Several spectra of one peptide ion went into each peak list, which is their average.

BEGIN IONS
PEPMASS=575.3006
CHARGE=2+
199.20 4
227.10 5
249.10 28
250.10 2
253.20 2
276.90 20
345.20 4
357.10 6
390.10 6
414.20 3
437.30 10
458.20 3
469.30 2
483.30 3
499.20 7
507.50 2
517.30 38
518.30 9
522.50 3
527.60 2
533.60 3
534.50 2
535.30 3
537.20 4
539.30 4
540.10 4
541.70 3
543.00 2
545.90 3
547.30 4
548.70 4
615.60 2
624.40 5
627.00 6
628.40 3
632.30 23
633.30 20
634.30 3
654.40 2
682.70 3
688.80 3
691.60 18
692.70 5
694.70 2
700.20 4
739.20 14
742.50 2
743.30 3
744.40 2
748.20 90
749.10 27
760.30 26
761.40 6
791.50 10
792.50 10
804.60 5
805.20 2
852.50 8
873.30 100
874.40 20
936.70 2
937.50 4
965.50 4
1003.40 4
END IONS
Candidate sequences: {"YILQDPSWK": "99%"}
Formula: C55H80N12O15 | Calculated monoisotopic mass: 1148.5866 Da | Share of listed intensity explained: 46% | Bonds covered: 5 of 8 | Residues whose order the peaks leave open: Y1-I2, P6-W8
What each peak is: {"517.30": "y4", "632.30": "y5", "760.30": "y6", "873.30": "y7", "437.30": "y7^2", "276.90": "b2", "390.10": "b3", "1003.40": "b8", "499.20": "y4-H2O", "743.30": "y6-NH3", "249.10": "a2", "761.40": "y6 iso1", "874.40": "y7 iso1"}

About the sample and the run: The sample originates from Schizosaccharomyces pombe. Fragmented by CID. Fragment masses are of low resolution, good to about 0.5 m/z.